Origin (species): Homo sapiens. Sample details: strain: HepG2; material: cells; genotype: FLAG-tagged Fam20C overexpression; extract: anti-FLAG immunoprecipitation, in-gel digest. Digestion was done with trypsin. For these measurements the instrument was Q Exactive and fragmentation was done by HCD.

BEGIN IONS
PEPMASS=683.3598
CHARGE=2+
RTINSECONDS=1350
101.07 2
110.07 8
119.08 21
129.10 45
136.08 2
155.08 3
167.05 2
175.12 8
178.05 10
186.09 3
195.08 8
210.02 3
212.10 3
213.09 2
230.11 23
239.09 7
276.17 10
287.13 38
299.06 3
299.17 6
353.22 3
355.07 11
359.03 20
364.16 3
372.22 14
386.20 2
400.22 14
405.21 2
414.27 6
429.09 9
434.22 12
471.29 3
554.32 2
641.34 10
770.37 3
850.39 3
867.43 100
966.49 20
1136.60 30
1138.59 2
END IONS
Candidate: TQGLVPEHVETR
Posterior probability: 99%
Modifications: none
Chemical formula: C58H96N18O20
Calculated monoisotopic mass: 1364.7048 Da
Error: +0.2 ppm
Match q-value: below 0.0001
Residues whose order the peaks leave open: T1-Q2, P6-E7, H8-V9
Peak identities: 101.07 -> Q immonium | 110.07 -> H immonium | 175.12 -> y1 | 186.09 -> int(QG) | 212.10 -> b2-18 | 213.09 -> b2-17 | 230.11 -> b2 | 276.17 -> y2 | 287.13 -> b3 | 299.17 -> int(QGL) | 364.16 -> int(PEH) | 372.22 -> a4 | 400.22 -> b4 | 405.21 -> y3 | 434.22 -> y7^2+ | 641.34 -> y5 | 867.43 -> y7 | 966.49 -> y8 | 1136.60 -> y10